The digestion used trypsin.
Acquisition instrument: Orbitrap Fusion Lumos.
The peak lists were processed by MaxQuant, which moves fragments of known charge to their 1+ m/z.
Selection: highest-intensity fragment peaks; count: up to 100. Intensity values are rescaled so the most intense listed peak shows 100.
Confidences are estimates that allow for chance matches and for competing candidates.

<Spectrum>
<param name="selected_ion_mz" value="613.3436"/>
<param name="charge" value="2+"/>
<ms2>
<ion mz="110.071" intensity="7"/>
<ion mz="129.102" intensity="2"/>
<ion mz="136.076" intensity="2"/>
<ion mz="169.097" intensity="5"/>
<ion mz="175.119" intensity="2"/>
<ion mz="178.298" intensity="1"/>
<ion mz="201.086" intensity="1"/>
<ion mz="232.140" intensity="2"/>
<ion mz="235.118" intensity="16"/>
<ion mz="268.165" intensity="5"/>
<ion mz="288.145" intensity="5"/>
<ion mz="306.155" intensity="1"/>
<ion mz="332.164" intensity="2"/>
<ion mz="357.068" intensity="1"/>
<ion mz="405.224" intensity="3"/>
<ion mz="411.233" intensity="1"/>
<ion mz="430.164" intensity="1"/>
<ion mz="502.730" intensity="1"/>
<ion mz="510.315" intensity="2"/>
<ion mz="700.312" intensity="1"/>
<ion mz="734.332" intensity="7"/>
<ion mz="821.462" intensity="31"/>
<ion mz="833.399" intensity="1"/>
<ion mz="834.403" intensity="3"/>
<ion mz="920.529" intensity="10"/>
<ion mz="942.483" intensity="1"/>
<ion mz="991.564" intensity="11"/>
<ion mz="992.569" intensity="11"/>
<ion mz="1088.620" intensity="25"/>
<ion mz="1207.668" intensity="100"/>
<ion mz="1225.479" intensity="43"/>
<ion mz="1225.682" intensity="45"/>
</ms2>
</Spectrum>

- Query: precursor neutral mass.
  1224.673 Da. Working: subtract the proton mass 1.00728 from the m/z, then multiply by 2.

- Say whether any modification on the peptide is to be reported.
  No modifications to list.

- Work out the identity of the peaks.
  y1 = 175.12; y4 = 510.32; y7 = 821.46; y7²⁺ = 411.23; y8 = 920.53; y9 = 991.56; y10 = 1088.62; b2 = 235.12; b3 = 306.16; b4 = 405.22; b3-H2O = 288.15; p = 1225.68; int PAV = 268.17; Imm-H = 110.07; y9 isotope = 992.57

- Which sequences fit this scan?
  HPAVPVDVVHR (confidence 99%)

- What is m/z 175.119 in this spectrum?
  You are looking at y1 at m/z 175.119, which corresponds to the last residue (R), charge 1+.

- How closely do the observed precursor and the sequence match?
  Error in ppm: -0.1 (calculated m/z 613.3436).

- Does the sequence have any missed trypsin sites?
  There are none.

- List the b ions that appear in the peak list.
  b2, b3 and b4.